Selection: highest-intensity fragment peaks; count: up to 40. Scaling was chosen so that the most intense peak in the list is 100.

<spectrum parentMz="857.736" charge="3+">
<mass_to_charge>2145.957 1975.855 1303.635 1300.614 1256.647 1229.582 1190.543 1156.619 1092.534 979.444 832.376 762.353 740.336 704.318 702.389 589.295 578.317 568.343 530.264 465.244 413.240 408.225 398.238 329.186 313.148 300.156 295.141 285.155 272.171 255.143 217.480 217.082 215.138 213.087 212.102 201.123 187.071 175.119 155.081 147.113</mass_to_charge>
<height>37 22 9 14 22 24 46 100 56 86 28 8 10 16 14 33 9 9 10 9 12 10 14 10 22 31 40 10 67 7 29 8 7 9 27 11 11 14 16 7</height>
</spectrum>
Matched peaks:
y(1) +R	175.12
y(2) +P	272.17
y(5) +STE	589.30
y(6) +D	704.32
y(7) +Q	832.38
y(8) +F	979.44
y(9) +L	1092.53
y(10) +H	1229.58
y(11) +A	1300.61
y(18)	1975.86
y(20) +GL	2145.96
b(2) +PG	155.08
b(3) +G	212.10
b(4) +T	313.15
b(16)^2	740.34
y(2)-NH3	255.14
b(4)-H2O	295.14
b(5)-H2O	408.23
b(6)-H2O	465.24
b(24)-NH3^2	1190.54
a(4)	285.16
AD internal	187.07
LS internal	201.12
TL internal	215.14
SE internal	217.08
Possible identities:
#1 PGGTLGLSEAADSDAHLFQDSTEPR	0.99
Molecular formula: C108H167N31O42; Monoisotopic mass: 2570.1885 Da; Explained intensity: 68%; Backbone bonds with an ion: 14 of 24; Protein match: 182 kDa tankyrase-1-binding protein (TNKS1BP1, Q9C0C2); Protein positions: 1590-1614; Taxon: Homo sapiens; Measured neutral mass: 2570.186 Da; Residues whose order the peaks leave open: P1-G2, G6-L7, S8-D14, S21-E23

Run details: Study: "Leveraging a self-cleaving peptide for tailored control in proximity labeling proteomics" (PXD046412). The specimen is from Homo sapiens. Sample conditions: material: cells; extract: streptavidin pull-down of biotinylated proteins. Proteolysis: trypsin. Instrument for these spectra: Q Exactive HF. Multiply charged fragments may be listed at their singly charged m/z, since the data were charge-deconvoluted.